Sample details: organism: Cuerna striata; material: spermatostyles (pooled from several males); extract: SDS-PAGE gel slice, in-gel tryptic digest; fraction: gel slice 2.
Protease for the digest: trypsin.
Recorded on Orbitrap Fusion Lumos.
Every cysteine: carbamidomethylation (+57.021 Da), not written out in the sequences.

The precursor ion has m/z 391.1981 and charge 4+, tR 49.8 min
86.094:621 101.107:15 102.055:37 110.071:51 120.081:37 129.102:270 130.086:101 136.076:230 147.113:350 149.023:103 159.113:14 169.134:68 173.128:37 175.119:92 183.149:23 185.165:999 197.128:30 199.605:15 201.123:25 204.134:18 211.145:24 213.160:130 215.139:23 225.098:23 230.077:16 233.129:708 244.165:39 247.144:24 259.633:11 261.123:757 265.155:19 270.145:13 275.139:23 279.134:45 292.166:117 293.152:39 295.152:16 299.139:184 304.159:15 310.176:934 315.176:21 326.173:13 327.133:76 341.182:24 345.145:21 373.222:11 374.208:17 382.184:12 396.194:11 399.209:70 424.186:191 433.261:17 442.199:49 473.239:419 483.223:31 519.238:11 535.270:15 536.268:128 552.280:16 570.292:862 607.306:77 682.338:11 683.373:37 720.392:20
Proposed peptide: GGDPVELSSLAHSHR
Est. probability: 90%
Other contenders: n/a
Modifications: none
Calculated monoisotopic mass: 1560.7645 Da
Precursor error: -0.7 ppm
Bonds covered: 7 of 14
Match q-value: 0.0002
Observed mass: 1560.763 Da
Order not shown by the fragments: G1-D3, V5-S9, S13-H14
Peak assignments: 86.094 -> imm L/I; 536.268 -> y4; 175.119 -> y1; 607.306 -> y5; 327.133 -> b4; 399.209 -> y3; 110.071 -> imm H; 102.055 -> imm E; 720.392 -> y6; 230.077 -> b3; 295.152 -> y2-NH3; 304.159 -> y5++; 382.184 -> y3-NH3; 519.238 -> y4-NH3; 259.633 -> y4-H2O++